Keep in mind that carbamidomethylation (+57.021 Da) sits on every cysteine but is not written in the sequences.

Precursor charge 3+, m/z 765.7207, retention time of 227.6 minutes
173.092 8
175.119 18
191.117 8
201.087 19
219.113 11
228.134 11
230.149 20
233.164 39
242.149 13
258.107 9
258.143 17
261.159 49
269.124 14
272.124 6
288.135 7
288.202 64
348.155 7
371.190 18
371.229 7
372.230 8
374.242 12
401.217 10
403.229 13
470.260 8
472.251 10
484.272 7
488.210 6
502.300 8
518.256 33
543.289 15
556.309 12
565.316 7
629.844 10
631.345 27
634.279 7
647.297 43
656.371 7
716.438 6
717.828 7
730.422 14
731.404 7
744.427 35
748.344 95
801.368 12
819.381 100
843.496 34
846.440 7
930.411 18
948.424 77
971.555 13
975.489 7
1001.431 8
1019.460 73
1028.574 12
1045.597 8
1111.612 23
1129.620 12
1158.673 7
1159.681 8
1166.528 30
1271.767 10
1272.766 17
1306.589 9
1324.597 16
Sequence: LFIQELVQGTFAEATEDDLR
P(correct): 0.99
Also possible: none found
Monoisotopic mass: 2294.1430 Da
Error: -1.2 ppm
Share of listed intensity explained: 80%
Bond coverage: 18 of 19
Order taken from the database: L1-F2
Assignments:
y1+: 175.119
y2+: 288.202
y3+: 403.229
y4+: 518.256
y5+: 647.297
y6+: 748.344
y7+: 819.381
y8+: 948.424
y9+: 1019.460
y10+: 1166.528
y12+: 1324.597
b2+: 261.159
b3+: 374.242
b4+: 502.300
b5+: 631.345
b6+: 744.427
b7+: 843.496
b8+: 971.555
b9+: 1028.574
b10+: 1129.620
y7-H2O+: 801.368
y8-H2O+: 930.411
y12-H2O+: 1306.589
y13-H2O++: 717.828
b10-H2O+: 1111.612
a2+: 233.164
int(AT): 173.092
int(FA-CO): 191.117
int(AE): 201.087
int(FA): 219.113
int(VQ): 228.134
int(IQ): 242.149
int(QE): 258.107
int(AEA): 272.124
int(FAE): 348.155
int(IQE): 371.190
int(QELV): 470.260
int(IQEL): 484.272

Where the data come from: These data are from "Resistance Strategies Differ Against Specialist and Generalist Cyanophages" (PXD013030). Sample details: organism: Synechococcus; treatment: uninfected. Digestion of the proteins employed trypsin. How were the spectra acquired? On Q Exactive, using HCD.